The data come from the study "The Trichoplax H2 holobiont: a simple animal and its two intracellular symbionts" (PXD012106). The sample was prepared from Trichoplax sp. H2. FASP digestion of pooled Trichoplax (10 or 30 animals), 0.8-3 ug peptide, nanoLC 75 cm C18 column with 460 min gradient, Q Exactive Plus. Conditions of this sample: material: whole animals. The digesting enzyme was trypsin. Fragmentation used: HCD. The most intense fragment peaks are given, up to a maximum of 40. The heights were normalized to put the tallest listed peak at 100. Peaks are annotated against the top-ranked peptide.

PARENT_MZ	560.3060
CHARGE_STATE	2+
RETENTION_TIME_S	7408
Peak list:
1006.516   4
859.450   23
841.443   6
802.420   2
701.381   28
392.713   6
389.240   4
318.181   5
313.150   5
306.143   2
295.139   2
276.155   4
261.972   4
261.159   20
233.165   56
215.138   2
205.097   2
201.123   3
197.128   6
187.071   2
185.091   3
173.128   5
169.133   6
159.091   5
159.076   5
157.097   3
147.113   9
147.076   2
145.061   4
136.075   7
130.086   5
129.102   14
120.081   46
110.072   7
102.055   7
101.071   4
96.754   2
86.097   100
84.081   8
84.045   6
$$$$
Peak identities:
- 84.045: imm E-18
- 84.081: imm K-17
- 86.097: imm L/I
- 101.071: imm Q
- 102.055: imm E
- 120.081: imm F
- 129.102: y1-18
- 130.086: y1-17
- 147.113: y1
- 157.097: PS-28 internal
- 159.076: GT internal
- 185.091: PS internal
- 205.097: FG internal
- 233.165: a2
- 261.159: b2
- 276.155: y2
- 295.139: PSQ-18 internal
- 306.143: FGT internal
- 313.150: PSQ internal
- 318.181: b3
- 389.240: y3
- 392.713: y7-18^2
- 701.381: y6
- 841.443: y8-18
- 859.450: y8
- 1006.516: y9
What it could be:
1. IFGTPSQIEK 99%
Modifications: none
Monoisotopic mass: 1118.5972 Da
Precursor mass error: +0.2 ppm
Intensity explained: 87%
Bonds covered: 7 of 9
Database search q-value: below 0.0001
Protein: K Homology domain-containing protein (TRIADDRAFT_26766, B3S083)
Residues: 980-989
Observed mass: 1118.597 Da
Order taken from the database: P5-Q7